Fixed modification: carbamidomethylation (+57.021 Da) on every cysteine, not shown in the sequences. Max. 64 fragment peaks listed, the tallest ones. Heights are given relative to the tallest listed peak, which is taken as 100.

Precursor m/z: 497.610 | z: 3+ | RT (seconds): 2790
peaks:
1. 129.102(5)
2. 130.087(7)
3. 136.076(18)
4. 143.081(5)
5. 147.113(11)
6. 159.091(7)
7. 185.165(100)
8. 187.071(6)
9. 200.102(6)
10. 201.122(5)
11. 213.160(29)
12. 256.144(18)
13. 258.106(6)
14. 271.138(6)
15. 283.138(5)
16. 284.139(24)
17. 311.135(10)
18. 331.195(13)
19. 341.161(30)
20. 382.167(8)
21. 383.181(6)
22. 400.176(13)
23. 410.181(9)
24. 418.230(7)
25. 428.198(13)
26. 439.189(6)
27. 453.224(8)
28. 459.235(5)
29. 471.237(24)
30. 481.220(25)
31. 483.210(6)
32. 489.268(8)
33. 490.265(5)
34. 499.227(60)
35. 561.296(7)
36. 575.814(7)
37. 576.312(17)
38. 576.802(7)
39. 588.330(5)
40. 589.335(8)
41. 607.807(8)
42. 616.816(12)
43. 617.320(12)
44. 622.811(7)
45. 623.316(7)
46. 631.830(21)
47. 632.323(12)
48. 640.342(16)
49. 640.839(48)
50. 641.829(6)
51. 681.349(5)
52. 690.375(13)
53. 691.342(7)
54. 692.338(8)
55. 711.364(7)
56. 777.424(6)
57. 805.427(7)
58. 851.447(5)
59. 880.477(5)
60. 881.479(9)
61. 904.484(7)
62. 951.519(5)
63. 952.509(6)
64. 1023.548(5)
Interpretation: LVEGAAAGIVVASPSK plus a sodium ion in place of a proton (+21.982 Da), site not determined
Posterior probability: 40%
Neutral mass: 1489.808 Da
Fragment assignments: 129.102 -> y1-H2O, 130.087 -> y1-NH3, 147.113 -> y1, 185.165 -> a2, 200.102 -> int. GAA, 213.160 -> b2, 271.138 -> int. GAAA, 331.195 -> y3, 418.230 -> y4, 489.268 -> y5, 588.330 -> y6, 691.342 -> b8

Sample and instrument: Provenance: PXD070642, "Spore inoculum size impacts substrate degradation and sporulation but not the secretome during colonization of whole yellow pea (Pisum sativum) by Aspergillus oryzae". Organisms in this study: Lathyrus oleraceus and Aspergillus oryzae RIB40. The proteins were cleaved with trypsin. Note that the instrument was Orbitrap Exploris 480.